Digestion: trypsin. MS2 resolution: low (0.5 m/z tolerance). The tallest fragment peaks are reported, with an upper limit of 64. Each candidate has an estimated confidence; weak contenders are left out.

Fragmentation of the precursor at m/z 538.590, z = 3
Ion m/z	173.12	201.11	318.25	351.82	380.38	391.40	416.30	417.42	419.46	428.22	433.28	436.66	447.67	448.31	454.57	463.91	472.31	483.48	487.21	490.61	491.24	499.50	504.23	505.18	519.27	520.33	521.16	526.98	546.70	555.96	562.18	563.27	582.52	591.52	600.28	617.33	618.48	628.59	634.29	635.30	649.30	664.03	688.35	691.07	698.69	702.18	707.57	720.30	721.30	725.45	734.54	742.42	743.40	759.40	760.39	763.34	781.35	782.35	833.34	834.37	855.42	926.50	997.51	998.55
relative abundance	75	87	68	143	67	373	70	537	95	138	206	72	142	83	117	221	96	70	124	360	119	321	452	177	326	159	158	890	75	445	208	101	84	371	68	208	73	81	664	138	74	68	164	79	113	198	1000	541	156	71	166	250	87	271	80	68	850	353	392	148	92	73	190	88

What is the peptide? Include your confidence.
MDMAISALFDGDLSK
Reliability: 99%

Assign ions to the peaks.
351.82: b7-H2O 2+
391.40: y7 2+
417.42: b8 2+
447.67: y8 2+
483.48: y9 2+
490.61: b9 2+
519.27: y5
526.98: y10 2+
562.18: b5
563.27: b5 M+1
634.29: y6
635.30: y6 M+1
649.30: b6
691.07: b13 2+
720.30: b7
721.30: b7 M+1
725.45: b14-H2O 2+
734.54: b14 2+
763.34: y7-H2O
781.35: y7
782.35: y7 M+1
833.34: b8
834.37: b8 M+1

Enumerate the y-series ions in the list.
y5, y6, y7, y8, y9 and y10.

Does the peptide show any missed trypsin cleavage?
No site was missed.